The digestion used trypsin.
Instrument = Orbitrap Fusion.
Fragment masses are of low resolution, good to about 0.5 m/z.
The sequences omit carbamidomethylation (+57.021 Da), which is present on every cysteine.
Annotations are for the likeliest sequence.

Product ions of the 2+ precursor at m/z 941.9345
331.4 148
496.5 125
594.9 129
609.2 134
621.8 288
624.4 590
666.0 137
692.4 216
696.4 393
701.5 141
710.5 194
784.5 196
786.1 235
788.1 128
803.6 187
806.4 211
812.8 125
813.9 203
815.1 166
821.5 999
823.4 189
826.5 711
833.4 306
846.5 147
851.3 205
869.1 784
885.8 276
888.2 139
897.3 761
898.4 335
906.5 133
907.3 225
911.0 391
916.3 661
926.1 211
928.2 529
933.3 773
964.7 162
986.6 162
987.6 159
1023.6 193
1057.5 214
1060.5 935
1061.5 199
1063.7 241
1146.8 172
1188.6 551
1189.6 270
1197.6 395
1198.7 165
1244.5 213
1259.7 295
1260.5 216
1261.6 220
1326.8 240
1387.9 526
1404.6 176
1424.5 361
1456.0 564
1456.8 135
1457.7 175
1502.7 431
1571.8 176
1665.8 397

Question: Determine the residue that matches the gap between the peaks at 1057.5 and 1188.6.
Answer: For a gap of 131.1, the match is methionine (M), with residue mass 131.0.

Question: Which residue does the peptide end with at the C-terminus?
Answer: Lysine, written K.

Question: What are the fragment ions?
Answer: 496.5 -> y(4), 624.4 -> y(5), 826.5 -> y(7), 1060.5 -> y(9), 1197.6 -> y(10), 1326.8 -> y(11), 786.1 -> y(13)++, 821.5 -> y(14)++, 885.8 -> y(15)++, 823.4 -> b(7), 986.6 -> b(8), 1057.5 -> b(9), 1188.6 -> b(10), 594.9 -> b(10)++, 1259.7 -> b(11), 1502.7 -> b(13), 1665.8 -> b(14), 833.4 -> b(14)++, 869.1 -> b(15)++, 806.4 -> b(7)-NH3, 933.3 -> precursor-H2O++, 1061.5 -> y(9) iso1, 1189.6 -> b(10) iso1, 1198.7 -> y(10) iso1

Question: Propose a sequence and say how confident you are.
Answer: LKADEEHYAMAQDYAK
Conf.: 99%

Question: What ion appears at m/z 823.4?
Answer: The identity of the m/z 823.4 peak is b(7): the first 7 residues (LKADEEH), charge 1+.

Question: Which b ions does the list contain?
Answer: b7, b8, b9, b10, b11, b13, b14 and b15.

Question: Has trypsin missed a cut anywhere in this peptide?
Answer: The number of missed sites is 1: after K2.